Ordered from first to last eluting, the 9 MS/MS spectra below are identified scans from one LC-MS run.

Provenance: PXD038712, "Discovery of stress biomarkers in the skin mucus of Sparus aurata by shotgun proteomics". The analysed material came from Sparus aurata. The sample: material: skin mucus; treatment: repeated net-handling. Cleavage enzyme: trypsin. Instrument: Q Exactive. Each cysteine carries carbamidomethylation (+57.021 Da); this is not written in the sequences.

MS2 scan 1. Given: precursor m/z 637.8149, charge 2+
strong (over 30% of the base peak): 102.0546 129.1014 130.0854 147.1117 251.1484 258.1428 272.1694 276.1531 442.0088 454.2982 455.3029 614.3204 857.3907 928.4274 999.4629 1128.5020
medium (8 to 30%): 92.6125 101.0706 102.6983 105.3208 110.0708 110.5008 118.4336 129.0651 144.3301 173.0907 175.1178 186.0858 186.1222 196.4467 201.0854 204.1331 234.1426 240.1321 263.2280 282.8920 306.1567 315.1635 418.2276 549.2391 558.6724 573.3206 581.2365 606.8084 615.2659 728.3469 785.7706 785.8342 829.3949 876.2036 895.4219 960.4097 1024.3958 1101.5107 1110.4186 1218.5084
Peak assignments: 147.1117: y1, 276.1531: y2, 418.2276: y4, 615.2659: b5, 728.3469: b6, 857.3907: b7, 928.4274: b8, 999.4629: b9, 1128.5020: b10, 129.1014: y1-18, 130.0854: y1-17, 258.1428: y2-18, 829.3949: a7, 102.0546: immonium E
Assignment: AREEEIEAAEK 0.99

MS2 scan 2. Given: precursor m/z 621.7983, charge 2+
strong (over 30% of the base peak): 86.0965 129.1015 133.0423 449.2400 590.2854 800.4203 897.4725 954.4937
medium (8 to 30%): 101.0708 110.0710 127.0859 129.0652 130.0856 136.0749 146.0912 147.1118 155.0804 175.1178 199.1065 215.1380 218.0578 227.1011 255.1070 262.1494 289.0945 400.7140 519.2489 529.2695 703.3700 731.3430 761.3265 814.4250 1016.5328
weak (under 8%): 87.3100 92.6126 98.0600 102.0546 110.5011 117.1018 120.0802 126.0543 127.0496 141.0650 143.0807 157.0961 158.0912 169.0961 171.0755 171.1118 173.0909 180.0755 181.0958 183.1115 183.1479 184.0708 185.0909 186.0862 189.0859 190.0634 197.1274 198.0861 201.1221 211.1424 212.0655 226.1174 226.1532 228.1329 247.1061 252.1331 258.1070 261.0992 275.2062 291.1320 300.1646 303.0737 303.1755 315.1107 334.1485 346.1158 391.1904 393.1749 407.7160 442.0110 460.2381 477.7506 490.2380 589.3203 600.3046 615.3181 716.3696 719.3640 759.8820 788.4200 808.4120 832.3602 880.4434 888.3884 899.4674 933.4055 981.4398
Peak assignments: 175.1178: y1, 262.1494: y2, 391.1904: y3, 519.2489: y4, 590.2854: y5, 703.3700: y6, 800.4203: y7, 400.7140: y7^2+, 897.4725: y8, 449.2400: y8^2+, 954.4937: y9, 477.7506: y9^2+, 129.0652: b2, 289.0945: b3, 346.1158: b4, 981.4398: b10, 158.0912: y1-17, 880.4434: y8-17, 101.0708: a2, 261.0992: a3, 127.0859: GP-28 internal, 155.0804: GP internal, 183.1479: PL-28 internal, 190.0634: GC-28 internal, 211.1424: PL internal, 218.0578: GC internal, 252.1331: GPP internal, 258.1070: QE internal, 315.1107: CGP internal, 86.0965: immonium L/I, 102.0546: immonium E, 133.0423: immonium C(cam)
Assignment: AGCGPPLAQESR 0.99

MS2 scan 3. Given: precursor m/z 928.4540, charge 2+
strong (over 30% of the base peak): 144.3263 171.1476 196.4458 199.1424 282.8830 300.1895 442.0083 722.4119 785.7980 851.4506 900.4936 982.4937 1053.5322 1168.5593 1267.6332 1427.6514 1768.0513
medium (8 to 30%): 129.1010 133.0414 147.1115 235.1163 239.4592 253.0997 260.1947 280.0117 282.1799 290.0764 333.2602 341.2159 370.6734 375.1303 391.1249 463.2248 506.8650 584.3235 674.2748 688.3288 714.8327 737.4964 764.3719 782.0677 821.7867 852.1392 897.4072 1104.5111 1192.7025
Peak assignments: 147.1115: y1, 260.1947: y2, 722.4119: y6, 851.4506: y7, 982.4937: y8, 1053.5322: y9, 1168.5593: y10, 1267.6332: y11, 1427.6514: y12, 199.1424: b2, 300.1895: b3, 688.3288: b6, 129.1010: y1-18, 282.1799: b3-18, 171.1476: a2, 235.1163: PH internal, 290.0764: EC internal, 375.1303: CVD internal, 391.1249: TEC internal, 463.2248: PHEV internal, 133.0414: immonium C(cam)
Assignment: VVTECVDAMEPHEVIK 0.99

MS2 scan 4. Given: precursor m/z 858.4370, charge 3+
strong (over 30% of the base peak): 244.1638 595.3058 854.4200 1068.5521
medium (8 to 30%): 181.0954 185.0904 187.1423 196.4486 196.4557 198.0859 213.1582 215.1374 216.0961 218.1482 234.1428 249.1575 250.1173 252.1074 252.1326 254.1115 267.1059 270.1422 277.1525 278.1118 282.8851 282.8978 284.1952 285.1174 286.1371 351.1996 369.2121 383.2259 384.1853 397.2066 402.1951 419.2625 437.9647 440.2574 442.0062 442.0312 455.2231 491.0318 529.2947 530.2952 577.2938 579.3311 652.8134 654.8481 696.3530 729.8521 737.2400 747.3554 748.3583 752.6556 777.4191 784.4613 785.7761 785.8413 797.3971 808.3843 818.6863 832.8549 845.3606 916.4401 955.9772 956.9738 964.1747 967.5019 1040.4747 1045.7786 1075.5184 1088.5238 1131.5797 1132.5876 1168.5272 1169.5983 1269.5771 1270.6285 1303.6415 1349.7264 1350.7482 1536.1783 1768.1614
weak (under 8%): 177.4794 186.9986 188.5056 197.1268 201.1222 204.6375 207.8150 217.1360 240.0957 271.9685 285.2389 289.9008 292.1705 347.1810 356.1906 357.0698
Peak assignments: 234.1428: y2, 397.2066: y3, 595.3058: y5, 696.3530: y6, 797.3971: y7, 854.4200: y8, 967.5019: y9, 1068.5521: y10, 1169.5983: y11, 216.0961: b3, 402.1951: b5, 1303.6415: b15, 577.2938: y5-18, 198.0859: b3-18, 285.1174: b4-18, 384.1853: b5-18, 455.2231: b6-18, 845.3606: b10-17, 284.1952: LLG internal
Assignment: GGTSVASQSSLLGASTTTLGTTPTYSK 0.90

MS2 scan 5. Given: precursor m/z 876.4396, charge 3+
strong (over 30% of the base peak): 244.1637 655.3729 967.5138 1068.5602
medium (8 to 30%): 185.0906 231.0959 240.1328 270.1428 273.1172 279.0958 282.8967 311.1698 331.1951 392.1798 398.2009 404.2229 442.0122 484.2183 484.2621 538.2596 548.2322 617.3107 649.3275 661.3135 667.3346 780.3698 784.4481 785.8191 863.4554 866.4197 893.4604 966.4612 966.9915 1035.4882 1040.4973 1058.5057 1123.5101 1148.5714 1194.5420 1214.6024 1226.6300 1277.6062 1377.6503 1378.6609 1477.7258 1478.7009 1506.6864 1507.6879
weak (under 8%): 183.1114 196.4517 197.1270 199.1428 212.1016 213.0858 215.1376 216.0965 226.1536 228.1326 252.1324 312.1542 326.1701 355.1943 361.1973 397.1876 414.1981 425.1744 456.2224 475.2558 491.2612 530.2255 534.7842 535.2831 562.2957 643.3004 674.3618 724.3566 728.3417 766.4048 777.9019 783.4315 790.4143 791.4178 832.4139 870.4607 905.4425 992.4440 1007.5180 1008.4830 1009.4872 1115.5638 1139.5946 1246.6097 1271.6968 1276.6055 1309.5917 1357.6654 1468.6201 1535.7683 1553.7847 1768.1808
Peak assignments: 244.1637: y2, 331.1951: y3, 655.3729: y6, 783.4315: y7, 870.4607: y8, 967.5138: y9, 484.2621: y9^2+, 1068.5602: y10, 534.7842: y10^2+, 1139.5946: y11, 1226.6300: y12, 279.0958: b2, 392.1798: b3, 661.3135: b6, 1058.5057: b11, 226.1536: y2-18, 766.4048: y7-17, 475.2558: y9-18^2+, 643.3004: b6-18, 1040.4973: b11-18, 240.1328: PAA internal, 252.1324: PAT-18 internal, 270.1428: PAT internal, 311.1698: PAAA internal, 326.1701: DIP internal, 355.1943: ASPV internal, 398.2009: PAAAS internal, 414.1981: TPSQ internal, 535.2831: y10^2+ 13C
Assignment: YDIPATPAAASPVM[+15.9949]SATPSQPLNSPK 0.99

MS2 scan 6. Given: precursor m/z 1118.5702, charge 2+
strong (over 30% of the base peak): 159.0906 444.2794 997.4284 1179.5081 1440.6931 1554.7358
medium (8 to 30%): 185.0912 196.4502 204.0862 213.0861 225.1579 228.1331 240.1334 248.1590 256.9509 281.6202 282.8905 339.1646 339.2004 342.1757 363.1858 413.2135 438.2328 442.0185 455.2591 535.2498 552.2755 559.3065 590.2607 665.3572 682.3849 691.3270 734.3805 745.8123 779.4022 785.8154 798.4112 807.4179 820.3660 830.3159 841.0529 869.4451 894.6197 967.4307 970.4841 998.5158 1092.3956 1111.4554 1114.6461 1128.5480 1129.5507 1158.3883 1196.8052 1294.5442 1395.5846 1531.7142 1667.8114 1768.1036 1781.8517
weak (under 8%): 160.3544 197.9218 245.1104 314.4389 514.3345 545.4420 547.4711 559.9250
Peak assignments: 248.1590: y2, 444.2794: y4, 559.3065: y5, 807.4179: y7, 970.4841: y8, 1128.5480: y10, 1440.6931: y13, 1554.7358: y14, 1667.8114: y15, 1781.8517: y16, 455.2591: b5, 682.3849: b7, 438.2328: b5-17, 552.2755: b6-17, 665.3572: b7-17, 779.4022: b8-17, 342.1757: NLN internal, 413.2135: LNAN internal, 1129.5507: y10 13C
Assignment: GVLNANLNPSQGTYTFDPVTK 0.99

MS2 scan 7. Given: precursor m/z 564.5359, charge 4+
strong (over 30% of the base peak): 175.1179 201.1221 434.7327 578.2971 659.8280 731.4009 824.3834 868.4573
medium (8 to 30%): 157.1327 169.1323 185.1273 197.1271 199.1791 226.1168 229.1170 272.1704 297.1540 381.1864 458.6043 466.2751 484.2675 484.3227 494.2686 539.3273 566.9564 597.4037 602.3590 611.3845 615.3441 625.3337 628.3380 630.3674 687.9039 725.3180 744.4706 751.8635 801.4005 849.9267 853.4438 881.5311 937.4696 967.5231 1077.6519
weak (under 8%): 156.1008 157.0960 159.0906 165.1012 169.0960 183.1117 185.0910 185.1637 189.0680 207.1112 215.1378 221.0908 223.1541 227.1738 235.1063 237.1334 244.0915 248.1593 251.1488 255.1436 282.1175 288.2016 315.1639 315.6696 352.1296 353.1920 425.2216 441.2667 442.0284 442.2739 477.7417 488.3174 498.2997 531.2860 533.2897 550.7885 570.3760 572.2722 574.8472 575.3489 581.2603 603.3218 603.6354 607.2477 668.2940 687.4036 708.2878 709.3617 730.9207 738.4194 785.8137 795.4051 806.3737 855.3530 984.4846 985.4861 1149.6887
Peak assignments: 175.1179: y1, 288.2016: y2, 488.3174: y4, 602.3590: y5, 731.4009: y6, 868.4573: y7, 434.7327: y7^2+, 967.5231: y8, 484.2675: y8^2+, 578.2971: y10^2+, 659.8280: y11^2+, 157.0960: b2, 381.1864: b4, 494.2686: b5, 709.3617: b8, 824.3834: b9, 937.4696: b10, 226.1168: b3-18, 806.3737: b9-18, 353.1920: a4, 466.2751: a5, 282.1175: GSH internal, 297.1540: NSL-18 internal, 315.1639: NSL internal, 352.1296: YGM internal
Assignment: VGSHITGGDIYGMVHENSLIR 0.99

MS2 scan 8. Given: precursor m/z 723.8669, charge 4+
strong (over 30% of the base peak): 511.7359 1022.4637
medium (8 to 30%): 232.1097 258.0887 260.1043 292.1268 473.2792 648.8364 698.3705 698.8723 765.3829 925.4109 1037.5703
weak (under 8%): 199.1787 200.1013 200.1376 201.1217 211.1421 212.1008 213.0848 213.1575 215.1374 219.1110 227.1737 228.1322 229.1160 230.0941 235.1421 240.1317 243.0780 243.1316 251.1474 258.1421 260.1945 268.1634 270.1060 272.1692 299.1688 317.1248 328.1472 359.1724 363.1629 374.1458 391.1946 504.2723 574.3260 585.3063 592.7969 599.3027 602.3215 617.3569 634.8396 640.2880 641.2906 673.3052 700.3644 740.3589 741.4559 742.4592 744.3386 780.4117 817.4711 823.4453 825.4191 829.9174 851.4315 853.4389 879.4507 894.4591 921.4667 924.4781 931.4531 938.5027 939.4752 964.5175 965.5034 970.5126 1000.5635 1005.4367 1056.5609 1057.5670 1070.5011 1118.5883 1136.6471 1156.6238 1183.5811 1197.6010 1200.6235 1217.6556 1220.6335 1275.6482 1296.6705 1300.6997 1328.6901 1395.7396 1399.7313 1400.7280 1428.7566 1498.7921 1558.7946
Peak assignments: 473.2792: y4, 602.3215: y5, 765.3829: y6, 925.4109: y7, 1022.4637: y8, 511.7359: y8^2+, 260.1043: b2, 359.1724: b3, 1070.5011: b10, 1183.5811: b11, 1296.6705: b12, 648.8364: b12^2+, 1395.7396: b13, 698.3705: b13^2+, 1558.7946: b14, 879.4507: b16^2+, 1005.4367: y8-17, 232.1097: a2, 199.1787: LL-28 internal, 200.1013: QA internal, 211.1421: LP internal, 212.1008: GGP internal, 213.1575: LV internal, 227.1737: LL internal, 230.0941: PC-28 internal, 251.1474: IH internal, 258.0887: PC internal, 292.1268: YQ internal, 299.1688: GQL internal, 317.1248: CVG internal, 363.1629: YQA internal, 374.1458: CVGG internal, 391.1946: VYQ internal, 698.8723: b13^2+ 13C
Assignment: VCVGGPSYIHLLVYQALPCYEGQLR 0.99

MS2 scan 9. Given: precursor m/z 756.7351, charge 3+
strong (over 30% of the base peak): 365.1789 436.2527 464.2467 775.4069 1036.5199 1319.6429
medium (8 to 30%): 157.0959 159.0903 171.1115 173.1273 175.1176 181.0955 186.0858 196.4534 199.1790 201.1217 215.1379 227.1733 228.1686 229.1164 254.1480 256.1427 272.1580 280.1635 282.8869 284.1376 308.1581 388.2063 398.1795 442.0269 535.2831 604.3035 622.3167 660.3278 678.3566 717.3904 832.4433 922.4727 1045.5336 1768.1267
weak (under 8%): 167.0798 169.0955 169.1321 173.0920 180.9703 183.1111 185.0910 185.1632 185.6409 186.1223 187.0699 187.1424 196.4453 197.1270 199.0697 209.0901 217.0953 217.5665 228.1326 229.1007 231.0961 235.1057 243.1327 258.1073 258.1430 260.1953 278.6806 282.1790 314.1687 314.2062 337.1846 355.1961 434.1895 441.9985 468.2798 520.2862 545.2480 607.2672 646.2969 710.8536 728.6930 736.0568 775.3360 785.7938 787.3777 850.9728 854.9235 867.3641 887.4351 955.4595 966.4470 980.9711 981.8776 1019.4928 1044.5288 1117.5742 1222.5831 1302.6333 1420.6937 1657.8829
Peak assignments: 175.1176: y1, 520.2862: y4, 678.3566: y6, 775.4069: y7, 388.2063: y7^2+, 922.4727: y8, 1036.5199: y9, 1222.5831: y10, 1319.6429: y11, 660.3278: y11^2+, 1420.6937: y12, 710.8536: y12^2+, 209.0901: b2, 308.1581: b3, 365.1789: b4, 464.2467: b5, 535.2831: b6, 622.3167: b7, 186.1223: y3-18^2+, 1019.4928: y9-17, 604.3035: b7-18, 717.3904: b8-18, 181.0955: a2, 280.1635: a3, 337.1846: a4, 436.2527: a5, 157.0959: VG internal, 167.0798: PS-18 internal, 169.1321: PV-28 internal, 171.1115: VA internal, 173.1273: SI-28 internal, 183.1111: SI-18 internal, 185.0910: PS internal, 187.1424: IT-28 internal, 197.1270: PV internal, 199.1790: II-28 internal, 201.1217: SI internal, 215.1379: IT internal, 227.1733: II internal, 228.1326: GVA internal, 254.1480: PVG internal, 256.1427: PW-28 internal, 258.1430: VAS internal, 272.1580: ASI internal, 284.1376: PW internal, 314.2062: SII internal, 398.1795: PWN internal, 545.2480: PWNF internal, 159.0903: immonium W
Assignment: [-17.0265]-QPVGVASIITPWNFPSAMITR 0.99